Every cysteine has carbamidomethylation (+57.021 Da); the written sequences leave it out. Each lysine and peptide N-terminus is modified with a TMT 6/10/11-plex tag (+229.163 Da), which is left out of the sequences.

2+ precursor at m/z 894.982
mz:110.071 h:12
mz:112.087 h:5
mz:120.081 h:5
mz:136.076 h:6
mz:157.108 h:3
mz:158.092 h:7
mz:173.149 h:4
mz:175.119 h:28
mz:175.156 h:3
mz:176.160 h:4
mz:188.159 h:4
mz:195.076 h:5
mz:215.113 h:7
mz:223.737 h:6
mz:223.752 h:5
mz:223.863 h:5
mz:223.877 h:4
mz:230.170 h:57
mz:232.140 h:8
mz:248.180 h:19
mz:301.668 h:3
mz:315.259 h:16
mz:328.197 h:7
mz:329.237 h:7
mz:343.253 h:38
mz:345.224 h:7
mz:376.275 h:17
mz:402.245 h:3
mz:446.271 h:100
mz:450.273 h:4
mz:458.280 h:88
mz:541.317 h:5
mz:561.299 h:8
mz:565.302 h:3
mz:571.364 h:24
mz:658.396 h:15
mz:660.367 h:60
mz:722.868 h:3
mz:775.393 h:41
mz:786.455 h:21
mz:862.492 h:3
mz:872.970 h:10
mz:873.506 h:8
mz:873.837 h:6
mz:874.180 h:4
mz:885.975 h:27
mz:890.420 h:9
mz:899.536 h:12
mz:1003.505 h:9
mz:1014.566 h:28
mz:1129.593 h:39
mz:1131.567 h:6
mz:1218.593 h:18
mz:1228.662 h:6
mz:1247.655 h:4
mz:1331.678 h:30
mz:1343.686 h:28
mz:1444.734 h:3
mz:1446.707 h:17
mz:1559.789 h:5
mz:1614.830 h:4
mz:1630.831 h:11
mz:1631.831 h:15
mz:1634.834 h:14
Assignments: 112.087 = imm R-NH3; 157.108 = y1-H2O+; 158.092 = y1-NH3+; 175.119 = y1+; 215.113 = y2-NH3+; 230.170 = cleaved tag; 232.140 = y2+; 315.259 = a1+; 328.197 = y3-NH3+; 343.253 = b1+; 345.224 = y3+; 446.271 = y4+; 458.280 = b2+; 561.299 = y5+; 571.364 = b3+; 658.396 = b4+; 660.367 = y6+; 775.393 = y7+; 786.455 = b5+; 885.975 = prec-H2O++; 890.420 = y8+; 899.536 = b6+; 1003.505 = y9+; 1014.566 = b7+; 1129.593 = b8+; 1131.567 = y10+; 1218.593 = y11+; 1228.662 = b9+; 1331.678 = y12+; 1343.686 = b10+; 1444.734 = b11+; 1446.707 = y13+; 1614.830 = b13+
Assignment: LDLSQIDDVDTLGR
Est. probability: 99%
PTMs: only the fixed ones
Calculated monoisotopic mass: 1787.9468 Da
Bonds covered: 13 of 13
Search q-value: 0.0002
Protein: Cyclic nucleotide-binding protein (DQK91_15115, A0A6P1ZHI2)
Protein positions: 208-221
Measured neutral mass: 1787.949 Da
Residues the ladder does not order: none

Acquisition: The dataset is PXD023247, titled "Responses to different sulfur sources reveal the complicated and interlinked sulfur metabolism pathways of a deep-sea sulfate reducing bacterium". The sample analysed here came from Oceanidesulfovibrio marinus. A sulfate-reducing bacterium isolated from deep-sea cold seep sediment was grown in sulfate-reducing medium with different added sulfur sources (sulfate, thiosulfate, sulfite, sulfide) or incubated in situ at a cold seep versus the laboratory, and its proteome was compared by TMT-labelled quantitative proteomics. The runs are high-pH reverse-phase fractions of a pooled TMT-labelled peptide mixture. The proteins underwent trypsin digestion. Mass spectrometer: Q Exactive Plus. Fragmentation method: HCD.